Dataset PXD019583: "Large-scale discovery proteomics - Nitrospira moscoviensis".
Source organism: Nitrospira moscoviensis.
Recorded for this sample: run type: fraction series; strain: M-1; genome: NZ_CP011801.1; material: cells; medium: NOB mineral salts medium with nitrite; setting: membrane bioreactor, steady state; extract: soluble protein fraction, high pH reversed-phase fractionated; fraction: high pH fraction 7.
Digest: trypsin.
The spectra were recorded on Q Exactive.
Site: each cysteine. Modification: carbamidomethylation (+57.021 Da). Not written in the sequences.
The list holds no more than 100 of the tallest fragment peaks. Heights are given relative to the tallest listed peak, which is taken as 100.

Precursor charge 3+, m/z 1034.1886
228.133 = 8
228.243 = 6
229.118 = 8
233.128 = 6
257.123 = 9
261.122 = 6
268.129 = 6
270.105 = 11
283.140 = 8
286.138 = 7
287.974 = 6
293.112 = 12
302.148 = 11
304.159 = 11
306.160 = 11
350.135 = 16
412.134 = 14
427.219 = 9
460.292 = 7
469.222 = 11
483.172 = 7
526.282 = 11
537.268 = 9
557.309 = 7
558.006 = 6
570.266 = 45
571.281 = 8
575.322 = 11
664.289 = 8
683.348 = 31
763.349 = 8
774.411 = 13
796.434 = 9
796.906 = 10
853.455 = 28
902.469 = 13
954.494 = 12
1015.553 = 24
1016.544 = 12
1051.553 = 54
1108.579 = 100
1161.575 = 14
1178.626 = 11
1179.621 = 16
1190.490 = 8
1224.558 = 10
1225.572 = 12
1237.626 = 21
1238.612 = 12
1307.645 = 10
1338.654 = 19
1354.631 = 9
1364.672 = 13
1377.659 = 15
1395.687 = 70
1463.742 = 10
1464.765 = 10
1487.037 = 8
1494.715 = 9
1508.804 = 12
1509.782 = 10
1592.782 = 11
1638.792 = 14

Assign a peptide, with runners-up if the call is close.
1. KTMTLAQQLYEGVEIGTEGPTGLITYMR [99%]

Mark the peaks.
1108.579 y10 | 1395.687 y13 | 1051.553 y9 | 570.266 y4 | 683.348 y5 | 853.455 y7 | 1015.553 b9 | 1237.626 y11 | 1338.654 y12 | 350.135 internal YEG | 1179.621 b10 13C | 1377.659 y13-H2O | 1161.575 b10-NH3 | 774.411 b7 | 902.469 b8 | 1364.672 b12 | 293.112 internal YE | 954.494 y8 | 469.222 y3 | 575.322 b5 | 1178.626 b10 | 526.282 y9++ | 1592.782 b14 | 306.160 y2 | 1307.645 b11 | 1463.742 b13 | 796.906 b14++ | 796.434 y6 | 257.123 internal QQ | 229.118 internal VE | 557.309 b5-H2O | 286.138 internal EGV | 268.129 internal EGV-H2O

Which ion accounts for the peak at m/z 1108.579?
For m/z 1108.579, the assignment is y10: the last 10 residues (GPTGLITYMR), charge 1+.

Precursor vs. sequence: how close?
m/z calculated: 1034.1946. Resulting error: -5.8 ppm.

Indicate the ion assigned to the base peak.
The identity of the m/z 1108.579 peak is y10: the last 10 residues (GPTGLITYMR), charge 1+.

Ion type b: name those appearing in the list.
b5, b7, b8, b9, b10, b11, b12, b13 and b14.